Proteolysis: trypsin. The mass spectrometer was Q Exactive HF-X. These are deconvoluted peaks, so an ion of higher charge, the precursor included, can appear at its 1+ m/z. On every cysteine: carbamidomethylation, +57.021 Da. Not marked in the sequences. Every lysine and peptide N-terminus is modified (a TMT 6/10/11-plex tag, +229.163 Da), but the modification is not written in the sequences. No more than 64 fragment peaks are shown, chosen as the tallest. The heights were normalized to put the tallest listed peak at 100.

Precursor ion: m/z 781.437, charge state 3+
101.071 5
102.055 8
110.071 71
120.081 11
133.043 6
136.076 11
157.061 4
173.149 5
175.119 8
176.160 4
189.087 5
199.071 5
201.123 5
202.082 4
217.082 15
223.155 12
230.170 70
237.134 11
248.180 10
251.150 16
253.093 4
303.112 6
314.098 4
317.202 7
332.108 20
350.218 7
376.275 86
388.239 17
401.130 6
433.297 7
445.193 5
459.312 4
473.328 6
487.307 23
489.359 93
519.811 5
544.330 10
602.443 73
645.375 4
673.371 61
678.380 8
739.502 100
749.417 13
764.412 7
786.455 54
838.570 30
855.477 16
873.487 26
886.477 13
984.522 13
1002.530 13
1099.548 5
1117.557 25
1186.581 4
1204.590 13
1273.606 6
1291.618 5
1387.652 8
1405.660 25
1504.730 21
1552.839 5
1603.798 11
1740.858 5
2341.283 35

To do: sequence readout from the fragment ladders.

Since the precursor at m/z 781.437 has charge 3+, its neutral mass is 2341.289 Da.

Take water plus a proton (19.018) as the start and read the y series from the C-terminus:
y1 376.275: +357.257 = K(+229.16)
y2 489.359: +113.084 = L/I
y3 602.443: +113.084 = L/I
y4 739.502: +137.059 = H
y5 838.570: +99.068 = V
Between the last y ion and the whole peptide (MH+): 1503.73 = a gap, left open

Take a proton (1.007) as the start and read the b series from the N-terminus:
b1 317.202: +316.195 = S with the terminal +229.16
b2 388.239: +71.037 = A
b3 487.307: +99.068 = V
b4 544.330: +57.023 = G
b5 673.371: +129.041 = E
b6 786.455: +113.084 = L/I
b7 873.487: +87.032 = S
b8 1002.530: +129.043 = E
b9 1117.557: +115.027 = D
b10 1204.590: +87.033 = S
b11 1291.618: +87.028 = S
b12 1405.660: +114.042 = N
b13 1504.730: +99.070 = V
b14 1603.798: +99.068 = V
b15 1740.858: +137.060 = H
Final b -> MH+ less water: 583.43 = a gap, left open

The match is SAVGELSEDSSNVVHLIK (calculated mass 2341.289 Da). The steps do not tell L from I, so the letters chosen there are not shown by the ladders.

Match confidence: near certain, 99%
Interpreted peaks: 376.275 y1, 489.359 y2, 602.443 y3, 739.502 y4, 838.570 y5, 317.202 b1, 388.239 b2, 487.307 b3, 544.330 b4, 673.371 b5, 786.455 b6, 873.487 b7, 1002.530 b8, 1117.557 b9, 1204.590 b10, 1291.618 b11, 1405.660 b12, 1504.730 b13, 1603.798 b14, 1740.858 b15, 855.477 b7-H2O, 984.522 b8-H2O, 1099.548 b9-H2O, 1186.581 b10-H2O, 1273.606 b11-H2O, 1387.652 b12-H2O, 459.312 a3, 645.375 a5, 189.087 SE-CO internal, 199.071 SE-H2O internal, 201.123 LS internal, 202.082 SN internal, 217.082 SE internal, 223.155 HL-CO internal, 237.134 VH internal, 251.150 HL internal, 314.098 SED-H2O internal, 332.108 SED internal, 350.218 VHL internal, 445.193 LSED internal, 102.055 imm E, 110.071 imm H, 230.170 tag ion